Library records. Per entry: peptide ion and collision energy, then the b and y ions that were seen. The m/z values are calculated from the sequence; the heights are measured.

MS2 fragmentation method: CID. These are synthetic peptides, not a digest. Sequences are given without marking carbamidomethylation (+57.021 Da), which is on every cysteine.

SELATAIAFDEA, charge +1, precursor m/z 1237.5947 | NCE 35
401.203 <10> b4
481.193 <20> y4
502.251 <20> b5
552.230 <30> y5
573.288 <140> b6
665.314 <130> y6
686.372 <380> b7
736.351 <60> y7
757.409 <350> b8
837.399 <100> y8
904.477 <510> b9
908.436 <60> y9
1019.504 <450> b10
1021.520 <70> y10
1148.547 <1000> b11
1150.563 <20> y11

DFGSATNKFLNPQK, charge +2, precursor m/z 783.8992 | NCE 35
263.103 <30> b2
275.171 <20> y2
320.124 <30> b3
372.224 <370> y3
407.156 <20> b4
478.193 <20> b5
486.267 <150> y4
541.269 <10> b10^2+
545.306 <30> y9^2+
579.241 <20> b6
580.825 <40> y10^2+
598.291 <20> b11^2+
599.351 <100> y5
624.341 <40> y11^2+
652.852 <280> y12^2+
693.284 <40> b7
710.846 <30> b13^2+
726.386 <1000> y13^2+
746.420 <230> y6
821.379 <40> b8
874.515 <80> y7
968.447 <80> b9
988.557 <120> y8
1081.531 <190> b10
1089.605 <170> y9
1160.642 <110> y10
1195.574 <330> b11
1247.674 <20> y11
1304.696 <30> y12
1420.686 <30> b13

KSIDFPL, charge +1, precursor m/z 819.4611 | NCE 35
329.218 <50> b3
376.223 <50> y3
444.245 <180> b4
591.314 <1000> b5
688.366 <60> b6
691.366 <20> y6

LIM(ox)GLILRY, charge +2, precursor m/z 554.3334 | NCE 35
182.081 <80> y1
227.175 <150> b2
282.679 <30> y4^2+
338.182 <190> y2
339.221 <30> y5^2+
374.211 <210> b3
431.232 <160> b4
441.249 <400> y7^2+
451.266 <320> y3
463.796 <1000> b8^2+
497.791 <160> y8^2+
544.316 <170> b5
564.350 <420> y4
657.400 <170> b6
677.434 <110> y5
734.456 <550> y6
770.484 <100> b7
881.491 <730> y7
926.586 <130> b8
994.575 <20> y8

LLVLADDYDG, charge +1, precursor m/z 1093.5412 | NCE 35
326.244 <40> b3
439.328 <110> b4
510.365 <150> b5
584.183 <20> y5
625.392 <200> b6
655.221 <140> y6
740.419 <400> b7
768.305 <440> y7
867.373 <280> y8
903.482 <990> b8
980.457 <50> y9
1018.509 <1000> b9

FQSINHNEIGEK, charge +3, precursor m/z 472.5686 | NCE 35
276.134 <220> b2
333.177 <20> y3
363.166 <10> b3
413.706 <20> y7^2+
421.201 <10> b7^2+
446.261 <30> y4
527.270 <40> y9^2+
570.775 <1000> b10^2+
575.304 <10> y5
635.297 <100> b11^2+
689.346 <30> y6

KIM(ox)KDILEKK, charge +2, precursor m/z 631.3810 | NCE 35
242.186 <39> b2
275.208 <196> y2
316.675 <39> b5^2+
389.222 <39> b3
404.250 <59> y3
494.281 <39> b8^2+
510.792 <78> y8^2+
517.334 <177> y4
558.328 <1000> b9^2+
567.334 <608> y9^2+
745.445 <157> y6
858.512 <59> b7
873.540 <59> y7
987.554 <373> b8
1020.576 <78> y8
1115.649 <118> b9
1133.660 <118> y9

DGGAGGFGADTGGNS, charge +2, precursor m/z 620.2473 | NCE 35
220.093 <47> y2
230.077 <326> b3
301.114 <209> b4
334.136 <116> y4
358.136 <116> b5
415.157 <279> b6
435.183 <326> y5
550.210 <419> y6
562.226 <1000> b7
678.269 <535> y8
690.284 <442> b9
805.311 <442> b10
825.337 <163> y9
882.359 <163> y10
906.359 <326> b11
939.380 <372> y11
963.380 <140> b12
1010.417 <163> y12
1020.402 <256> b13
1134.445 <93> b14

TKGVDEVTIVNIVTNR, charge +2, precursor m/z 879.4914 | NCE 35
287.171 <11> b3
386.240 <43> b4
390.210 <65> y3
415.716 <11> b8^2+
472.258 <33> b9^2+
489.278 <130> y4
501.267 <87> b5
515.306 <43> y9^2+
602.362 <109> y5
629.362 <33> y11^2+
630.309 <76> b6
635.356 <33> b12^2+
684.890 <54> b13^2+
686.875 <43> y12^2+
716.405 <359> y6
729.378 <326> b7
735.414 <43> b14^2+
736.409 <54> y13^2+
764.920 <152> y14^2+
792.436 <152> b15^2+
815.473 <1000> y7
828.968 <98> y15^2+
830.425 <152> b8
928.557 <217> y8
943.509 <272> b9
1029.605 <663> y9
1042.578 <185> b10
1128.674 <293> y10
1156.621 <65> b11
1257.716 <315> y11
1269.705 <130> b12
1368.773 <65> b13
1372.743 <272> y12
1469.821 <22> b14
1471.812 <54> y13
1528.833 <239> y14
1583.864 <33> b15

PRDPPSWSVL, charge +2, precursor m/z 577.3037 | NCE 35
231.170 <116> y2
254.161 <87> b2
282.150 <14> b5^2+
318.202 <43> y3
325.666 <29> b6^2+
369.188 <522> b3
418.706 <217> b7^2+
462.222 <406> b8^2+
466.241 <58> b4
504.282 <101> y4
511.756 <1000> b9^2+
528.777 <14> y9^2+
563.294 <58> b5
650.326 <159> b6
688.366 <29> y6
785.419 <464> y7
836.405 <362> b7
900.446 <58> y8
923.437 <333> b8
1022.505 <58> b9

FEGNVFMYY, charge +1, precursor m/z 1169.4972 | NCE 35
345.145 <24> y2
448.183 <24> b4
476.185 <24> y3
547.251 <183> b5
623.253 <73> y4
694.320 <183> b6
825.360 <342> b7
893.386 <24> y7
988.423 <1000> b8